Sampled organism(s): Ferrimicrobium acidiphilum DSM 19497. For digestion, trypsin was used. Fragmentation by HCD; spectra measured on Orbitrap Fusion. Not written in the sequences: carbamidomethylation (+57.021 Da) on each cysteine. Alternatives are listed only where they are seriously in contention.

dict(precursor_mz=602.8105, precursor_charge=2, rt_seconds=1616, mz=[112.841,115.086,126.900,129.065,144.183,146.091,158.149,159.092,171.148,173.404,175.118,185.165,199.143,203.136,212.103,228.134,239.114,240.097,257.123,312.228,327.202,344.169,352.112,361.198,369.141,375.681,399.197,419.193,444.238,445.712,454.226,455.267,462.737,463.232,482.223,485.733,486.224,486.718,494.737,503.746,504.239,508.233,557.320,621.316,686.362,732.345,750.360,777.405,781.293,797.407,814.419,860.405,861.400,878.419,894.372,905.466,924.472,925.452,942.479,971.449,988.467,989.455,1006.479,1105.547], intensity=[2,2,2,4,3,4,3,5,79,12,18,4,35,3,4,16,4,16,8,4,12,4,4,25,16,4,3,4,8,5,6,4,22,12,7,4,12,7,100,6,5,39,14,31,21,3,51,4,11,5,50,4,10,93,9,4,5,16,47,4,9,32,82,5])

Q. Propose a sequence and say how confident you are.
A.
1. VVQQELM(ox)WR - 0.99

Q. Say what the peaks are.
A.
immonium W 159.092
a2 171.148
y1 175.118
b2 199.143
int. VQ 228.134
int. QQ 257.123
b3 327.202
y2-NH3 344.169
y2 361.198
y5^2 375.681
y3-CH4SO 444.238
b4 455.267
y7-H2O^2 494.737
y7^2 503.746
y3 508.233
y4-CH4SO 557.320
y4 621.316
y5-CH4SO 686.362
y5-H2O 732.345
y5 750.360
y6-CH4SO 814.419
y6-H2O 860.405
y6-NH3 861.400
y6 878.419
y7-CH4SO 942.479
y7-H2O 988.467
y7-NH3 989.455
y7 1006.479
y8 1105.547

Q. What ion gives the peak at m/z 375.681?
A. m/z 375.681 corresponds to y5^2, i.e. the last 5 residues (ELMWR), charge 2+.

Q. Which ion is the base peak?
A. The peak at m/z 494.737 is assigned to y7-H2O^2, which represents the last 7 residues (QQELMWR), charge 2+ after loss of water.